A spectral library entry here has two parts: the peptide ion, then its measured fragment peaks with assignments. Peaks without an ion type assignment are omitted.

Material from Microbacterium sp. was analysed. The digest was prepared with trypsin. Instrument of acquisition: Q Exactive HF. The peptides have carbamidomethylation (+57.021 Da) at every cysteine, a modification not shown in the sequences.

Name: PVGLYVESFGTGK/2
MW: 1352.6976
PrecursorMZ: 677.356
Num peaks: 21
120.081 116 immonium F
129.102 161 y1-H2O
130.087 29 y1-NH3
136.076 264 immonium Y
147.113 35 y1
169.134 999 a2
186.125 24 y2-H2O
197.129 339 b2
204.135 94 y2
254.150 422 b3
305.183 34 y3
334.175 31 internal GLY
339.239 136 a4
362.204 96 y4
367.237 29 b4
509.274 36 y5
596.305 86 y6
725.349 111 y7
824.416 87 y8
987.485 84 y9
1157.593 50 y11
Estimated confidence: near certain

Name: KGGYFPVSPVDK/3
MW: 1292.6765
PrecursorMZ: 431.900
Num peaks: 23
120.081 999 immonium F
129.102 336 y1-H2O
130.086 48 y1-NH3
136.076 357 immonium Y
147.113 168 y1
157.097 67 internal SP-CO
169.133 273 internal PV-CO
185.092 115 internal SP
197.128 133 internal PV
226.122 36 b3-NH3
262.139 342 y2
284.161 132 internal PVS
312.154 107 internal PVD
361.208 60 y3
399.187 73 internal SPVD
406.204 274 b4
458.259 379 y4
525.280 73 a5
545.289 410 y5
553.277 790 b5
644.363 50 y6
741.414 49 y7
749.397 38 b7
Estimated confidence: near certain